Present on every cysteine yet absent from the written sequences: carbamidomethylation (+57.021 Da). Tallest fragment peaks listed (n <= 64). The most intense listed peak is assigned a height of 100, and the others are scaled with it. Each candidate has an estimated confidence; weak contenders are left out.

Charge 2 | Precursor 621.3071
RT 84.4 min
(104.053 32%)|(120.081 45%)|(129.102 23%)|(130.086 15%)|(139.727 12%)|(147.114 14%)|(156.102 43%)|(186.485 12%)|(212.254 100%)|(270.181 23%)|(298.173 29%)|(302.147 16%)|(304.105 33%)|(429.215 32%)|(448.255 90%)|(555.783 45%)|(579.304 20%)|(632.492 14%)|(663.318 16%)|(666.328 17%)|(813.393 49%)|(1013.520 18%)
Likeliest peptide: MPK[+72.0211]FSMPGFK
Probability correct: 0.75
Observed mass: 1240.600 Da
Peak assignments:
- 104.053: imm. M
- 120.081: imm. F
- 129.102: y1-H2O
- 130.086: y1-NH3
- 147.114: y1
- 429.215: b3
- 448.255: y4
- 555.783: y9++
- 579.304: y5
- 663.318: b5
- 666.328: y6
- 813.393: y7
- 1013.520: y8

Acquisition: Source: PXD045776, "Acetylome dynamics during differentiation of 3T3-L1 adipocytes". The sample under study is from Mus musculus. The study follows how protein lysine acetylation changes during differentiation of mouse 3T3-L1 preadipocytes into mature adipocytes. Cells were sampled at the start of differentiation (day 0), an intermediate stage (day 5) and a terminal stage (day 10) in triplicate, and acetylated peptides were enriched and quantified label-free. Conditions of this sample: strain: 3T3-L1; material: differentiating adipocyte cells; extract: acetyl-lysine peptide immunoaffinity enrichment. Proteins were digested with trypsin. The instrument used was Q Exactive HF.